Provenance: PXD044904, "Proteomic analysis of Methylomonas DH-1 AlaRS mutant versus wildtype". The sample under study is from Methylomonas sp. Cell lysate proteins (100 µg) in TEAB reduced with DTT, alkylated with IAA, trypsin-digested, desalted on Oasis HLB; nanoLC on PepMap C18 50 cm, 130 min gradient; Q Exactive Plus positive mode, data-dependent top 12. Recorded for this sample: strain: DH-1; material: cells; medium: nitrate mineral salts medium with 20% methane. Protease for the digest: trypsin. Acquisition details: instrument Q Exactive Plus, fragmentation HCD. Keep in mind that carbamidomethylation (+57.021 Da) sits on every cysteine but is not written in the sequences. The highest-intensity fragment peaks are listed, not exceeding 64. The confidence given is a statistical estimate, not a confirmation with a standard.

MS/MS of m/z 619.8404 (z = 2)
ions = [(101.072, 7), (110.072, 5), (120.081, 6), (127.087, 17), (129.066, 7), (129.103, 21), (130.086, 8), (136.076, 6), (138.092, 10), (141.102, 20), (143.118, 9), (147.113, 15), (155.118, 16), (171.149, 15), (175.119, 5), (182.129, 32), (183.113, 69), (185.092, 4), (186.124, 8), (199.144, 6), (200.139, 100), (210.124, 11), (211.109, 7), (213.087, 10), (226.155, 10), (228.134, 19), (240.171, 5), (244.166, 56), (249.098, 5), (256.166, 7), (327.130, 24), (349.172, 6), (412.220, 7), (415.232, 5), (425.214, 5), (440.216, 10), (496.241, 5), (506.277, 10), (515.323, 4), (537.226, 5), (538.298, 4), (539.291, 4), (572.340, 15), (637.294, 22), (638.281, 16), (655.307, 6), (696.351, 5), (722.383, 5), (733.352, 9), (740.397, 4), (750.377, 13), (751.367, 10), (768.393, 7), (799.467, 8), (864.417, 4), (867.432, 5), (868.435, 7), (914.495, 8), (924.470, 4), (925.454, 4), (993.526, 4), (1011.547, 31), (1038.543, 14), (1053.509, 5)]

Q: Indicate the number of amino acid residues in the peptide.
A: 12 residues long.

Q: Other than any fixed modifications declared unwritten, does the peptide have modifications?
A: The answer is no.

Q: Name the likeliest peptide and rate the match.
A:
- QVPDNLGGTIPK: 99%

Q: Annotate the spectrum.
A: [(101.072, "a1"), (129.103, "y1-H2O"), (130.086, "y1-NH3"), (147.113, "y1"), (200.139, "a2"), (210.124, "b2-H2O"), (211.109, "b2-NH3"), (226.155, "y2-H2O"), (228.134, "b2"), (244.166, "y2"), (327.130, "internal PDN"), (412.220, "a4"), (440.216, "b4"), (506.277, "y10++"), (515.323, "y5"), (537.226, "b5-NH3"), (572.340, "y6"), (799.467, "y8"), (864.417, "b9-H2O"), (914.495, "y9"), (1011.547, "y10")]

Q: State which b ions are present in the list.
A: b2 and b4.